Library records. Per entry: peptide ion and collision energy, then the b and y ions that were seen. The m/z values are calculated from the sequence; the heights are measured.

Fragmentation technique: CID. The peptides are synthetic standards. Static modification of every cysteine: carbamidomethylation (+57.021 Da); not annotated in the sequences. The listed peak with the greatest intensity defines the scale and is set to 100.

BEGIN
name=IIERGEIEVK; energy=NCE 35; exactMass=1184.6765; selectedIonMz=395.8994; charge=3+
227.175 <10> b2
246.181 <9> y2
349.695 <2> b6 2+
375.224 <2> y3
415.740 <3> y7 2+
470.759 <3> b8 2+
480.261 <100> y8 2+
488.308 <1> y4
536.803 <37> y9 2+
END

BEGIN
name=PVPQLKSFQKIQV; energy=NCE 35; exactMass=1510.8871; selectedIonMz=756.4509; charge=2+
246.145 <2> y2
359.229 <1> y3
487.324 <2> y4
535.324 <7> b5
545.835 <2> y9 2+
577.340 <1> b10 2+
609.864 <2> y10 2+
615.382 <2> y5
633.882 <7> b11 2+
658.390 <100> y11 2+
663.419 <4> b6
697.911 <28> b12 2+
707.924 <5> y12 2+
849.483 <4> y7
977.578 <3> y8
1025.578 <2> b9
1090.662 <2> y9
1153.673 <3> b10
1266.757 <6> b11
1315.773 <3> y11
END

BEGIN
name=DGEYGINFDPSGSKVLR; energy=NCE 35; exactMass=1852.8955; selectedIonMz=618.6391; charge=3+
302.098 <14> b3
422.256 <24> y8 2+
465.162 <11> b4
479.769 <10> y9 2+
522.183 <6> b5
553.304 <20> y10 2+
602.398 <3> y5
610.325 <36> y11 2+
635.267 <9> b6
666.867 <15> y12 2+
695.378 <55> y13 2+
749.310 <2> b7
776.910 <100> y14 2+
841.431 <4> y15 2+
843.505 <5> y8
896.378 <2> b8
1011.405 <2> b9
END